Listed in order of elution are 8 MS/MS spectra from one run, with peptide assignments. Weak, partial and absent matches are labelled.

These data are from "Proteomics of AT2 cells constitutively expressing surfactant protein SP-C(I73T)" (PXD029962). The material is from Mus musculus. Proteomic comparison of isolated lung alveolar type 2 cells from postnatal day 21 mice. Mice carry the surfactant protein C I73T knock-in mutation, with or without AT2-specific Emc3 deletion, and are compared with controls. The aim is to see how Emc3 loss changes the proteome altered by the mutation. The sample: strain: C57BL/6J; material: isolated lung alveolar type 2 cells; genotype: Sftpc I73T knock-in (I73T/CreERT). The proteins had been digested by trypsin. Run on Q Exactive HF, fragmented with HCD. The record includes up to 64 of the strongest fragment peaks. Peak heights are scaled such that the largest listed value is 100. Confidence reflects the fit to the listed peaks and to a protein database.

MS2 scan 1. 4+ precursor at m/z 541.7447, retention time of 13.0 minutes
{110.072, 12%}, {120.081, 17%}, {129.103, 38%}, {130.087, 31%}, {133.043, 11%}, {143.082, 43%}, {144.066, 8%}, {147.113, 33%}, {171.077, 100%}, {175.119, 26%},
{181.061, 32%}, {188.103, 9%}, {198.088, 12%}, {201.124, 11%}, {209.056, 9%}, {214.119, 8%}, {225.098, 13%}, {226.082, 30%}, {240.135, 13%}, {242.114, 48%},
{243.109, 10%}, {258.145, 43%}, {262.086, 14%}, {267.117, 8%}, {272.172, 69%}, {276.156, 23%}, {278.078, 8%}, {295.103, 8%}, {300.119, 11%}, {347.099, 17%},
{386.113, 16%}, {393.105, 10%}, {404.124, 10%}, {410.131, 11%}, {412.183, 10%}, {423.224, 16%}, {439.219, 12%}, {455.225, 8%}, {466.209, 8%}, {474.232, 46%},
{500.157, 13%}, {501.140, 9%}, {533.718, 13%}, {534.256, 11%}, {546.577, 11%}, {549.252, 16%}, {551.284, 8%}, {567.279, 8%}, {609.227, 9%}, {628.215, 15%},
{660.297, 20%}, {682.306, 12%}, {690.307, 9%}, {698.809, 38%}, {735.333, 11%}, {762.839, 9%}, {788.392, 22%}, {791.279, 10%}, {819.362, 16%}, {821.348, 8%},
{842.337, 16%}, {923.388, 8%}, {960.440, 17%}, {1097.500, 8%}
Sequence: DGLP[Oxidation]GAP[Oxidation]GAP[Oxidation]GEHGDKGEP[Oxidation]GER
Probability correct: 35%
Explained peaks: 110.072 -> imm(H), 175.119 -> y(1), 242.114 -> internal-P[Oxidation]GA, 258.145 -> a(3), 300.119 -> internal-P[Oxidation]GE, 412.183 -> internal-P[Oxidation]GAP[Oxidation]G, 466.209 -> y(13)+++, 474.232 -> y(4), 546.577 -> y(16)+++, 549.252 -> y(10)++, 609.227 -> internal-P[Oxidation]GEHGD, 660.297 -> y(6), 698.809 -> y(13)++, 762.839 -> y(15)++, 788.392 -> y(7), 819.362 -> y(16)++, 960.440 -> y(9), 1097.500 -> y(10)

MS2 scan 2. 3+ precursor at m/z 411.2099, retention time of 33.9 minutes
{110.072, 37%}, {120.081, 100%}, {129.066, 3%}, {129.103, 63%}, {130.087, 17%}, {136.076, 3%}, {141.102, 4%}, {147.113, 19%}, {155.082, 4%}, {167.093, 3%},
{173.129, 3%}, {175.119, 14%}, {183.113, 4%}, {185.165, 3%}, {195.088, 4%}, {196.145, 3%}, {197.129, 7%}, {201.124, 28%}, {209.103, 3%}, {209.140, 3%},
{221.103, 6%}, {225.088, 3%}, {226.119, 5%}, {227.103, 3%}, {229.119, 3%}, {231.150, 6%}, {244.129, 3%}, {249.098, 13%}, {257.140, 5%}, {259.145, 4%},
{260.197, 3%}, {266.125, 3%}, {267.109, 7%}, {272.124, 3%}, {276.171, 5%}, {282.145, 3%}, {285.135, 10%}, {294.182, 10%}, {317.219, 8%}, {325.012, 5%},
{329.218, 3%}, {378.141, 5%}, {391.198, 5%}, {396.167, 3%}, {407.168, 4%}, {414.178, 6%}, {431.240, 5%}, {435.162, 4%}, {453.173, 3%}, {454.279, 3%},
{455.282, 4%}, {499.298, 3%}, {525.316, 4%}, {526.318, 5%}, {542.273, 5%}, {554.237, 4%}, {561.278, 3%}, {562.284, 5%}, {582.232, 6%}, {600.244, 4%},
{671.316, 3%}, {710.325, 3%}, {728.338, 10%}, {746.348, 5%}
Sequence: FKDLGEE[Dehydrated]HFK
Probability correct: 70%
Lower-ranked matches: FKDLGE[Dehydrated]EHFK (prob. 20%)
Too few site-determining ions to place the modification firmly.
Explained peaks for the leading candidate: 110.072 -> imm(H), 120.081 -> imm(F), 129.103 -> y(1)-H2O, 130.087 -> y(1)-NH3, 147.113 -> y(1), 201.124 -> internal-DL-CO, 221.103 -> internal-E[Dehydrated]H-CO, 229.119 -> internal-DL, 244.129 -> b(4)-NH3++, 249.098 -> internal-E[Dehydrated]H, 257.140 -> internal-HF-CO, 259.145 -> b(2)-NH3, 276.171 -> b(2), 285.135 -> internal-HF, 294.182 -> y(2), 378.141 -> internal-EE[Dehydrated]H, 391.198 -> b(3), 396.167 -> internal-E[Dehydrated]HF, 431.240 -> y(3), 435.162 -> internal-GEE[Dehydrated]H, 542.273 -> y(4), 671.316 -> y(5), 710.325 -> y(6)-H2O, 728.338 -> y(6)

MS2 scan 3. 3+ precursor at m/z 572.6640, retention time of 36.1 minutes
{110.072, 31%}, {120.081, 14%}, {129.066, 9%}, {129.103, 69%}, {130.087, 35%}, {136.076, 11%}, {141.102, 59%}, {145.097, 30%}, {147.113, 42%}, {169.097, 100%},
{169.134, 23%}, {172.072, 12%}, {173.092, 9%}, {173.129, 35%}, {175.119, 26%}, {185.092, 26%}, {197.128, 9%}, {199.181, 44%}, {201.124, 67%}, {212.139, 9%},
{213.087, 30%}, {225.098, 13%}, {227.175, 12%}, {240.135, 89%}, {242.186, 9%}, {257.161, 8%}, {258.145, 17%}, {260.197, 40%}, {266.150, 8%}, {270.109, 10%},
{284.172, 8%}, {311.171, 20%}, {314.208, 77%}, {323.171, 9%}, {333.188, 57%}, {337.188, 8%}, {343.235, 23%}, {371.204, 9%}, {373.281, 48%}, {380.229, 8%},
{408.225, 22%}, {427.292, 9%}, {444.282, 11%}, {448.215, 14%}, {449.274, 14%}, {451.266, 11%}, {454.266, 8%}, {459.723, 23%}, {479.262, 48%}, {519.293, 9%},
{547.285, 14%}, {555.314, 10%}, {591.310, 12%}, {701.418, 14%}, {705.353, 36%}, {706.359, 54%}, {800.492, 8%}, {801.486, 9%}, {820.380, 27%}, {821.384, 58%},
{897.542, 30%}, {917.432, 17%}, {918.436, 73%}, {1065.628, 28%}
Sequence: TAPAAPAAPAPVEKTPVK
Probability correct: 90%
Explained peaks: 129.103 -> y(1)-H2O, 130.087 -> y(1)-NH3, 145.097 -> a(2), 147.113 -> y(1), 173.092 -> b(2), 323.171 -> b(4)-H2O, 343.235 -> y(3), 444.282 -> y(4), 449.274 -> y(8)++, 701.418 -> y(6), 800.492 -> y(7), 897.542 -> y(8), 1065.628 -> y(10)

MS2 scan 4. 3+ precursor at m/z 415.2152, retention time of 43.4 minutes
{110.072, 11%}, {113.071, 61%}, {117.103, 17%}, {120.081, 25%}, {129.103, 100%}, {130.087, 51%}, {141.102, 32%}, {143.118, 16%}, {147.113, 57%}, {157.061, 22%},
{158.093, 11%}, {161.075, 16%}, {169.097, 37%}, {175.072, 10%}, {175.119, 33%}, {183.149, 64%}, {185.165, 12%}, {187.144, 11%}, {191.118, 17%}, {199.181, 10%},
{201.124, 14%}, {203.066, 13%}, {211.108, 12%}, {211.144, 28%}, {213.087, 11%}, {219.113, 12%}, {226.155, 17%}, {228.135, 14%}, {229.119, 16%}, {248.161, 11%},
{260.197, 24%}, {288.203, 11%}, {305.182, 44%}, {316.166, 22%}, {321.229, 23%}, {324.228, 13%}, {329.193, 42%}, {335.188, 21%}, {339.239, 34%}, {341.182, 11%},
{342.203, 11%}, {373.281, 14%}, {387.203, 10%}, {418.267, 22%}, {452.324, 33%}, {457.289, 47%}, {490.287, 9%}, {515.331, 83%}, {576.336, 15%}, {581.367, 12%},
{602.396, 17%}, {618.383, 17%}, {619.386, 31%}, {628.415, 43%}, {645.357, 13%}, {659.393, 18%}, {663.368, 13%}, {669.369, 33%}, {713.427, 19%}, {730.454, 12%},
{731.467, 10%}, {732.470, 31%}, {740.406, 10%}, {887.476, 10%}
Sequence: GMPAFAPDKPGR
Probability correct: 99%
Explained peaks: 120.081 -> imm(F), 158.093 -> y(1)-NH3, 161.075 -> a(2), 175.119 -> y(1), 329.193 -> y(3), 335.188 -> y(6)++, 457.289 -> y(4), 669.369 -> y(6), 740.406 -> y(7), 887.476 -> y(8)

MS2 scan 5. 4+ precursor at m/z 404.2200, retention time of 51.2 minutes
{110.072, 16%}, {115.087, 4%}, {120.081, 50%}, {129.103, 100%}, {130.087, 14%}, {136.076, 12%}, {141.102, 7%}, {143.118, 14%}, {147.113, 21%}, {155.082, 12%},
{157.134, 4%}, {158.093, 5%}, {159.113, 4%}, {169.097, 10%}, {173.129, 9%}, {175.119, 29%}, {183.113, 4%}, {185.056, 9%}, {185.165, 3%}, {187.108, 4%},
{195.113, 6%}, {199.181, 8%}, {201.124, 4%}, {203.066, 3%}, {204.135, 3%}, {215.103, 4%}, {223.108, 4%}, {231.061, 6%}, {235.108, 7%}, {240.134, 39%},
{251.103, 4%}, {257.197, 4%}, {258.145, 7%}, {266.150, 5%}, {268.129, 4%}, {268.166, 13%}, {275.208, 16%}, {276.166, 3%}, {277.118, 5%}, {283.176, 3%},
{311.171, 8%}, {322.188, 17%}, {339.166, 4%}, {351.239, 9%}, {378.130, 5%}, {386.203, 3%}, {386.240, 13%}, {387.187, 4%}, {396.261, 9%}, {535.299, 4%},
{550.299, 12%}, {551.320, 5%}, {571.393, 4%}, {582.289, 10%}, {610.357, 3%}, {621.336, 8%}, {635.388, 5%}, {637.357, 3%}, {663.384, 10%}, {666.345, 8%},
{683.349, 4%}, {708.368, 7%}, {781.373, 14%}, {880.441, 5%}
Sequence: AN[Ammonia-loss]VAKPGLVDDFEKK
Probability correct: 70%
Explained peaks: 120.081 -> imm(F), 129.103 -> y(1)-H2O, 130.087 -> y(1)-NH3, 147.113 -> y(1), 240.134 -> a(3), 251.103 -> b(3)-NH3, 257.197 -> y(2)-H2O, 268.129 -> b(3), 268.166 -> internal-PGL, 275.208 -> y(2), 276.166 -> y(4)++, 283.176 -> internal-KPG, 311.171 -> b(7)++, 339.166 -> b(4), 378.130 -> internal-DDF, 386.240 -> y(3)-H2O, 396.261 -> internal-VAKP, 551.320 -> y(4), 621.336 -> b(7), 666.345 -> y(5), 781.373 -> y(6), 880.441 -> y(7)

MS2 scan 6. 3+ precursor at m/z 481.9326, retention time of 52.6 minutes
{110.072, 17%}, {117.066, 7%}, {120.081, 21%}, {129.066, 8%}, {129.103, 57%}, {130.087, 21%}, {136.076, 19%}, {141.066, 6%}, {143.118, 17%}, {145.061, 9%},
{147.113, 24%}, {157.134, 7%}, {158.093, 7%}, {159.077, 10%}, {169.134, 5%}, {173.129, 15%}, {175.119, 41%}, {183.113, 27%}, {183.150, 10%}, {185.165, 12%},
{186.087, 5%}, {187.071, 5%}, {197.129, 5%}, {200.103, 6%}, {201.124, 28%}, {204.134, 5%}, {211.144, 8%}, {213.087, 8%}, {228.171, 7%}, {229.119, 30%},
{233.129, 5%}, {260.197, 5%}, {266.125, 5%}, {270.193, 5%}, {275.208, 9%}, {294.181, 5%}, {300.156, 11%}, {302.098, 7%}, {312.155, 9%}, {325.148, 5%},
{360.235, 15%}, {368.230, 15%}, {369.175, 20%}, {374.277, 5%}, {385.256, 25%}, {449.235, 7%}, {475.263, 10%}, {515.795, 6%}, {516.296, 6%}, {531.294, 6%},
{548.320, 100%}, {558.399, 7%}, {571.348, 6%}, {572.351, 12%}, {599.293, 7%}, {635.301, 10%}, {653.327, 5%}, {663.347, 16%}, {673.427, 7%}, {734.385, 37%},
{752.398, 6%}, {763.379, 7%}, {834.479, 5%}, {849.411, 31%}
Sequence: SGGQAEQLDALVKK
Probability correct: 90%
Explained peaks: 117.066 -> a(2), 129.103 -> y(1)-H2O, 130.087 -> y(1)-NH3, 145.061 -> b(2), 147.113 -> y(1), 275.208 -> y(2), 374.277 -> y(3), 558.399 -> y(5), 673.427 -> y(6)

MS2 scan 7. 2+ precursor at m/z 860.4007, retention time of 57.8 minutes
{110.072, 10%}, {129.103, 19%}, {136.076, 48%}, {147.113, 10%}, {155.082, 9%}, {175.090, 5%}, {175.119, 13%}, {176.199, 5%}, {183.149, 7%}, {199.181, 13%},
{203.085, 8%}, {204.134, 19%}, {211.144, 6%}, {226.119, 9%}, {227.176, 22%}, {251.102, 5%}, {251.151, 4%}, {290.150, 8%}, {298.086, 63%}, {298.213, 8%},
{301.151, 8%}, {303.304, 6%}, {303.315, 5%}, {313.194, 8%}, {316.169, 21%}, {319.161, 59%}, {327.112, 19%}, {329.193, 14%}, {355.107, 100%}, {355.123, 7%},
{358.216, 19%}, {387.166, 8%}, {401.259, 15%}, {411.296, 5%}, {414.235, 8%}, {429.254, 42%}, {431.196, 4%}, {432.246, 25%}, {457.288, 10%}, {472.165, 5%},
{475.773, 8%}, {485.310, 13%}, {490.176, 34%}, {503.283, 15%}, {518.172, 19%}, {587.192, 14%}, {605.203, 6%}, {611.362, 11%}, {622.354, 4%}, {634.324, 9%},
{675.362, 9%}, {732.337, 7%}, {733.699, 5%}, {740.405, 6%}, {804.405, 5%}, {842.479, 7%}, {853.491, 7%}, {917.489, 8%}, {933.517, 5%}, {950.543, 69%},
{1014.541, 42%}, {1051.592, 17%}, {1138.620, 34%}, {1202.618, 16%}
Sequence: C[Pyro-carbamidomethyl]GPGYSTPLEAM[Oxidation]KGPR
Probability correct: 70%
Explained peaks: 136.076 -> imm(Y), 175.119 -> y(1), 298.086 -> b(3), 327.112 -> a(4), 329.193 -> y(3), 355.107 -> b(4), 457.288 -> y(4), 490.176 -> a(5), 518.172 -> b(5), 587.192 -> b(6)-H2O, 605.203 -> b(6), 611.362 -> y(6)-CH4SO, 675.362 -> y(6), 740.405 -> y(7)-CH4SO, 804.405 -> y(7), 853.491 -> y(8)-CH4SO, 917.489 -> y(8), 950.543 -> y(9)-CH4SO, 1014.541 -> y(9), 1051.592 -> y(10)-CH4SO, 1138.620 -> y(11)-CH4SO, 1202.618 -> y(11)

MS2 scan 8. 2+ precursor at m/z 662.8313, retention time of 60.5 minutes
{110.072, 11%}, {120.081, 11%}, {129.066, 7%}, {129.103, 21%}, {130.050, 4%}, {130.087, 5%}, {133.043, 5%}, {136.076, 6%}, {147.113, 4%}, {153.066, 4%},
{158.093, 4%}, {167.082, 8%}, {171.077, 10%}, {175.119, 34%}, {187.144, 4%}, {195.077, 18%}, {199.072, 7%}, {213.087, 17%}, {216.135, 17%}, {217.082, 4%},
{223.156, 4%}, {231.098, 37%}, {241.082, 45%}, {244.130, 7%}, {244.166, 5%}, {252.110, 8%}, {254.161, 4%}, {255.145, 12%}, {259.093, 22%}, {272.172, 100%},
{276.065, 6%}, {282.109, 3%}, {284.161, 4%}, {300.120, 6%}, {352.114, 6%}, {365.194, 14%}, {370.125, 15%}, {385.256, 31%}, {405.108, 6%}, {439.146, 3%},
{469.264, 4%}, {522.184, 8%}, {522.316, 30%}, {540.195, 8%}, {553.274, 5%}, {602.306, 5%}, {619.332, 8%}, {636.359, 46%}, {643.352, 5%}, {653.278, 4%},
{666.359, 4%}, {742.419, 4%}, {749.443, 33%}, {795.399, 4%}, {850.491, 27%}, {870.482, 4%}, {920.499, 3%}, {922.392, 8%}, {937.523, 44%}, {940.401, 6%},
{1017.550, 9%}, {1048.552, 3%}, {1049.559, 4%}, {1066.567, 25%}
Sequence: EEESTLNHIPR
Probability correct: 99%
Explained peaks: 110.072 -> imm(H), 158.093 -> y(1)-NH3, 175.119 -> y(1), 199.072 -> internal-ES-H2O, 217.082 -> internal-ES, 231.098 -> a(2), 241.082 -> b(2)-H2O, 252.110 -> internal-NH, 254.161 -> y(2)-H2O, 255.145 -> y(2)-NH3, 259.093 -> b(2), 272.172 -> y(2), 365.194 -> internal-LNH, 370.125 -> b(3)-H2O, 385.256 -> y(3), 469.264 -> y(8)++, 522.316 -> y(4), 619.332 -> y(5)-NH3, 636.359 -> y(5), 749.443 -> y(6), 850.491 -> y(7), 920.499 -> y(8)-NH3, 922.392 -> b(8)-H2O, 937.523 -> y(8), 940.401 -> b(8), 1048.552 -> y(9)-H2O, 1049.559 -> y(9)-H2O isotope, 1066.567 -> y(9)